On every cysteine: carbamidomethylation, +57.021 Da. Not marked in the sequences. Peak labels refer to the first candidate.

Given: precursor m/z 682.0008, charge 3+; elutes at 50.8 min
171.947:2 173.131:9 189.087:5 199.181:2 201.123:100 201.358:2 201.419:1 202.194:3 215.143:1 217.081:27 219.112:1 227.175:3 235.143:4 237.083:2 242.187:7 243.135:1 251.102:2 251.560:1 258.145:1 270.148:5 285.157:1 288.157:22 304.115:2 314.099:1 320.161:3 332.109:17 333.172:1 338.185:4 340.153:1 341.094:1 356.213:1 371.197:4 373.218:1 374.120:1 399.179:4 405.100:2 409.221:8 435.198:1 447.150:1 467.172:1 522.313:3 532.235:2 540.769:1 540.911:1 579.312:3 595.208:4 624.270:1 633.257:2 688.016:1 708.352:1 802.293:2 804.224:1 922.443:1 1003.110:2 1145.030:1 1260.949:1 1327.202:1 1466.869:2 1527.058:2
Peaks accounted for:
| m/z | ion |
|---|---|
| 173.131 | a2 |
| 189.087 | int. SE-CO |
| 201.123 | b2 |
| 217.081 | int. SE |
| 242.187 | int. LK |
| 258.145 | int. KE |
| 270.148 | b3-H2O |
| 288.157 | b3 |
| 314.099 | int. SED-H2O |
| 320.161 | int. YGV |
| 332.109 | int. SED |
| 338.185 | y2 |
| 371.197 | int. EGIA |
| 374.120 | int. EDE |
| 409.221 | y3 |
| 522.313 | y4 |
| 532.235 | b5 |
| 540.769 | y9^2 |
| 922.443 | y16^2 |
Best candidate: SLSEDYGVLKEDEGIAYR
Conf.: 0.90
Precursor error: +0.4 ppm; Bonds covered: 7 of 17; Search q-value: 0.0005; Neutral mass: 2042.981 Da

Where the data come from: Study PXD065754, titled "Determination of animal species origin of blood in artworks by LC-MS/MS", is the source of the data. The peptides come from proteins digested with trypsin. Recorded on timsTOF HT.